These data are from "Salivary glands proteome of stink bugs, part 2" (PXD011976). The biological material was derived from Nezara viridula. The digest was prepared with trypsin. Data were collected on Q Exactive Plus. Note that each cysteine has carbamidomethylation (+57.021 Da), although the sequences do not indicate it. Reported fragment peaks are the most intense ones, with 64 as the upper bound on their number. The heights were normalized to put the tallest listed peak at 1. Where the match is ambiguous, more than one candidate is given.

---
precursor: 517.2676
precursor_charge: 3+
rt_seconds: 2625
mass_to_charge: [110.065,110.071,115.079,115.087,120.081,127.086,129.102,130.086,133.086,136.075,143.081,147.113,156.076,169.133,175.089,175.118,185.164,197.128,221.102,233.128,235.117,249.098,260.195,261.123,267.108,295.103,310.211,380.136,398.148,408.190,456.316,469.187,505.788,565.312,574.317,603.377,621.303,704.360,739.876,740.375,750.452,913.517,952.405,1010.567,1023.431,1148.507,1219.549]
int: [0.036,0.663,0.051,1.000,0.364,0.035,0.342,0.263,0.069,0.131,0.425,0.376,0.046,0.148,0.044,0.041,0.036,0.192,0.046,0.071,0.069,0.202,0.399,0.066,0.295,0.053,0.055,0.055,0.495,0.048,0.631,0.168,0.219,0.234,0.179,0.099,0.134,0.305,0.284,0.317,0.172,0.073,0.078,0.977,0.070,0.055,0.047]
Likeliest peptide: AAMEHPYFFPVLK, firm, 99%
Theoretical neutral mass: 1548.7799 Da
Bond coverage: 10 of 12
Species: Nezara viridula
Residues whose order the peaks leave open: M3-E4, P10-V11
Fragment assignments: 110.071 H immonium, 115.087 a2, 120.081 F immonium, 129.102 y1-H2O, 130.086 y1-NH3, 136.075 Y immonium, 143.081 b2, 147.113 y1, 169.133 PV-CO internal, 197.128 PV internal, 233.128 PY-CO internal, 235.117 HP internal, 249.098 EH-H2O internal, 260.195 y2, 261.123 PY internal, 267.108 EH internal, 310.211 PVL internal, 380.136 MEH-H2O internal, 398.148 MEH internal, 408.190 PYF internal, 456.316 y4, 469.187 AMEH internal, 505.788 y8++, 574.317 y9++, 603.377 y5, 704.360 y11++, 739.876 y12++, 740.375 y12++ isotope, 750.452 y6, 913.517 y7, 1010.567 y8